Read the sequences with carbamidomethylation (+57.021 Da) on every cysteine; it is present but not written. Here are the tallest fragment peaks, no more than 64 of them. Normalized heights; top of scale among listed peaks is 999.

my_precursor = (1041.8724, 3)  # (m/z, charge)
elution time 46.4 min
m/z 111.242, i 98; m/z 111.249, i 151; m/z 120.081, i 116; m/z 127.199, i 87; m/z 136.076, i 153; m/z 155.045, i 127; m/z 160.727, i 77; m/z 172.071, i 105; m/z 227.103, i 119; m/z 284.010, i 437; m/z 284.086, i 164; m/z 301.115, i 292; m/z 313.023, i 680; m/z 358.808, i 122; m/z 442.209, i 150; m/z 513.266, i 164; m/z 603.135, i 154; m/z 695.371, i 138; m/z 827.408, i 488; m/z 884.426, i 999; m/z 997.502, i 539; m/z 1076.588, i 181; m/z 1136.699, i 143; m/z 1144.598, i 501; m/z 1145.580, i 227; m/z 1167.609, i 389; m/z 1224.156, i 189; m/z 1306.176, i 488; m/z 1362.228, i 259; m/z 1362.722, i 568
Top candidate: GNEVLYNGFTGRKITSQIFIGPTYYQR via the M+1 peak
Match confidence: about even
Lower-ranked matches: GNEVLYNGFTGRKITSQ[+0.9840]IFIGPTYYQR (less likely); GNEVLYN[+0.9840]GFTGRKITSQIFIGPTYYQR (less likely)
Peak assignments for the leading candidate: immonium F 120.081 | immonium Y 136.076 | b2-NH3 155.045 | b2 172.071 | b3-NH3 284.086 | b3 301.115 | b5 513.266 | y6 827.408 | y7 884.426 | y8 997.502 | y9 1144.598 | y21^2+ 1224.156 | y23^2+ 1362.228 | y23^2+ isotope 1362.722

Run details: This one is from Homo sapiens. Proteolysis: trypsin. The fragments were produced by HCD.